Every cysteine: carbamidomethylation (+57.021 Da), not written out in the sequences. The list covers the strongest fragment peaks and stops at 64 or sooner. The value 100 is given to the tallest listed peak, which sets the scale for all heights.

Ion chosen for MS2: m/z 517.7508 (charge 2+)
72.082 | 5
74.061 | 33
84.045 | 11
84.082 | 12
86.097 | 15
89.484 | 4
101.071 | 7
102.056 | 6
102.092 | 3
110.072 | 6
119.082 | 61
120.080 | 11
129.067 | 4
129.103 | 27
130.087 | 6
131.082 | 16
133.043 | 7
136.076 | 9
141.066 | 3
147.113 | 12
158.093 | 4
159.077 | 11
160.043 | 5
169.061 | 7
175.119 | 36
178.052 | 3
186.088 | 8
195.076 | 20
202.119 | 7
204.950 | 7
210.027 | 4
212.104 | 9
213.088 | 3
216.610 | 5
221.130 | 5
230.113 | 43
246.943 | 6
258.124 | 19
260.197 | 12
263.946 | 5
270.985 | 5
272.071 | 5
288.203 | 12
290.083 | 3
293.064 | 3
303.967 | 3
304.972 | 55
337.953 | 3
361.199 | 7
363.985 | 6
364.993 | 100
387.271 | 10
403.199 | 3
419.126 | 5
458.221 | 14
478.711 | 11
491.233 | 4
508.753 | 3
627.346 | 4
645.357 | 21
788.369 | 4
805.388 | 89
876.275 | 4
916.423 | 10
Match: TQCEEVLR
P(correct): 0.99
Competing matches: nothing close
Modified residues: only the fixed ones
Mass error: +0.8 ppm
Intensity explained: 41%
Bonds covered: 5 of 7
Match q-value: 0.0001
Neutral mass: 1033.487 Da
Order not shown by the fragments: T1-Q2
Marked peaks:
72.082 | 5 = imm(V)
74.061 | 33 = a1
84.045 | 11 = imm(E-H2O)
84.082 | 12 = unknown
86.097 | 15 = imm(L/I)
89.484 | 4 = unknown
101.071 | 7 = imm(Q)
102.056 | 6 = imm(E)
102.092 | 3 = unknown
110.072 | 6 = unknown
119.082 | 61 = unknown
120.080 | 11 = unknown
129.067 | 4 = unknown
129.103 | 27 = unknown
130.087 | 6 = unknown
131.082 | 16 = unknown
133.043 | 7 = imm(C(cam))
136.076 | 9 = unknown
141.066 | 3 = unknown
147.113 | 12 = unknown
158.093 | 4 = y1-NH3
159.077 | 11 = unknown
160.043 | 5 = unknown
169.061 | 7 = unknown
175.119 | 36 = y1
178.052 | 3 = unknown
186.088 | 8 = unknown
195.076 | 20 = unknown
202.119 | 7 = a2
204.950 | 7 = unknown
210.027 | 4 = unknown
212.104 | 9 = b2-H2O
213.088 | 3 = b2-NH3
216.610 | 5 = unknown
221.130 | 5 = unknown
230.113 | 43 = b2
246.943 | 6 = unknown
258.124 | 19 = unknown
260.197 | 12 = unknown
263.946 | 5 = unknown
270.985 | 5 = unknown
272.071 | 5 = unknown
288.203 | 12 = y2
290.083 | 3 = unknown
293.064 | 3 = unknown
303.967 | 3 = unknown
304.972 | 55 = unknown
337.953 | 3 = unknown
361.199 | 7 = unknown
363.985 | 6 = unknown
364.993 | 100 = unknown
387.271 | 10 = y3
403.199 | 3 = y6²⁺
419.126 | 5 = CEE internal
458.221 | 14 = y7-H2O²⁺
478.711 | 11 = unknown
491.233 | 4 = unknown
508.753 | 3 = unknown
627.346 | 4 = y5-H2O
645.357 | 21 = y5
788.369 | 4 = unknown
805.388 | 89 = y6
876.275 | 4 = unknown
916.423 | 10 = y7-NH3

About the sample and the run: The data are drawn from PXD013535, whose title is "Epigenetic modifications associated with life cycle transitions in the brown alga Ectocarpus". The biological material was derived from Ectocarpus siliculosus. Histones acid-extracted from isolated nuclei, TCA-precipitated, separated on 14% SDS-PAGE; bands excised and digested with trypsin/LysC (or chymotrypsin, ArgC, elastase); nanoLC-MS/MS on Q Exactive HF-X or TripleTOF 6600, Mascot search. Recorded for this sample: strain: Ec32; material: histones from isolated nuclei; extract: acid-extracted histones, SDS-PAGE gel band, protease digest. The enzyme used for digestion was trypsin. Instrument: Q Exactive HF-X, HCD.